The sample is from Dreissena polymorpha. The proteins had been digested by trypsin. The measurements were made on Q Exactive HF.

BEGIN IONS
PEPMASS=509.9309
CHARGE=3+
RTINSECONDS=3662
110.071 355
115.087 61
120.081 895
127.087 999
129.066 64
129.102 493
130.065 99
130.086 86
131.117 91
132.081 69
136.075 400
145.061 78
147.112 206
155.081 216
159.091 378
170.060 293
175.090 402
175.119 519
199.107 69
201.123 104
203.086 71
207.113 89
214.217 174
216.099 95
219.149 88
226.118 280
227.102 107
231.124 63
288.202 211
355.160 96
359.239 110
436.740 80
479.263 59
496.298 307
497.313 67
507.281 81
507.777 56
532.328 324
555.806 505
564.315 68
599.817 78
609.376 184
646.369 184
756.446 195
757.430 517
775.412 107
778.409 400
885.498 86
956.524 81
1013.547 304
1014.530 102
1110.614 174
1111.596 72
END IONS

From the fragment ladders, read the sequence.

The precursor ion (m/z 509.9309, charge 3+) has a neutral mass of 1526.771 Da.

Reading from the C-terminal end, the y series starts at water plus a proton (19.018):
y1 175.119: +156.101 = R
y2 288.202: +113.083 = L/I
y3 359.239: +71.037 = A
y4 496.298: +137.059 = H
y5 609.376: +113.078 = L/I
y6 756.446: +147.070 = F
y7 885.498: +129.052 = E
y8 956.524: +71.026 = A
y9 1013.547: +57.023 = G
y10 1110.614: +97.067 = P
MH+ - last y ion: 417.16 = a stretch that the mass alone does not identify

From these steps alone: [417.16]PGAEFLHALR. L stands for leucine or isoleucine, which have the same mass.

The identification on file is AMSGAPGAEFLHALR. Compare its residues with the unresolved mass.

- AMSGA: calculated 417.168, observed 417.16
Whole peptide: calculated 1526.766 Da, measured 1526.771.

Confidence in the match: firm, 99%
Fragment ions: {"y1": 175.119, "y2": 288.202, "y3": 359.239, "y4": 496.298, "y5": 609.376, "y6": 756.446, "y7": 885.498, "y8": 956.524, "y9": 1013.547, "y9++": 507.281, "y10": 1110.614, "y10++": 555.806, "b2": 203.086, "y4-NH3": 479.263, "a2": 175.090, "int(PG-CO)": 127.087, "int(GA)": 129.066, "int(SG)": 145.061, "int(PG)": 155.081, "int(SGA)": 216.099, "int(GAP)": 226.118, "int(PGAE)": 355.160, "imm H": 110.071, "imm F": 120.081}